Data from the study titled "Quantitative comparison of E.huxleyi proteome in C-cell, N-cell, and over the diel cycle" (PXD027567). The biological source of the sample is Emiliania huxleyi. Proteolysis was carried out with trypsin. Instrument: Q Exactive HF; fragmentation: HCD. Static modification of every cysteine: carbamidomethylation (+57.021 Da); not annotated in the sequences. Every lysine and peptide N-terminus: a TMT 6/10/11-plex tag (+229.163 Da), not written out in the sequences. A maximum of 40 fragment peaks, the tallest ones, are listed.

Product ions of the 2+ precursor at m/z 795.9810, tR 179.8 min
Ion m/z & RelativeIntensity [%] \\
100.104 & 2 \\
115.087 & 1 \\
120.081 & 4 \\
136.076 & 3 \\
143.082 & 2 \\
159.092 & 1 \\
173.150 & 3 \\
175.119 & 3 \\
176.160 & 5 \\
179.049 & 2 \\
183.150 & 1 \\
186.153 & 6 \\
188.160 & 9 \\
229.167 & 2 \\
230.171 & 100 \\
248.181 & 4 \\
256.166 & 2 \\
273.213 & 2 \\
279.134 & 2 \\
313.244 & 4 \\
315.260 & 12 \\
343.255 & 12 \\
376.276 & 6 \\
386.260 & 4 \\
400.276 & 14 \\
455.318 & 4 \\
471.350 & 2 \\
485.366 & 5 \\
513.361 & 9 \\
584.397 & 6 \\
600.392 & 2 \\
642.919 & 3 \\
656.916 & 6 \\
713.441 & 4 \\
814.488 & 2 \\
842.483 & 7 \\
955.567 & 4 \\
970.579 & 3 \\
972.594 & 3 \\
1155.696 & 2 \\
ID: IGLAEELKPY - 0.99
PTMs: only the fixed ones
Molecular formula: C69[13C]8H125N13[15N]2O20
Theoretical neutral mass: 1589.9434 Da
Precursor error: +2.5 ppm
Bond coverage: 8 of 9
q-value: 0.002
Observed mass: 1589.947 Da
Cleavage: one end was not made by the enzyme
Order taken from the database: P9-Y10
What each peak is: y_2 (279.134); b_1 (343.255); b_2 (400.276); b_3 (513.361); b_4 (584.397); b_5 (713.441); b_6 (842.483); b_7 (955.567); b_8^2+ (656.916); a_1 (315.260); a_3 (485.366); a_6 (814.488); int ELK (600.392); immonium Y (136.076); tag ion (230.171)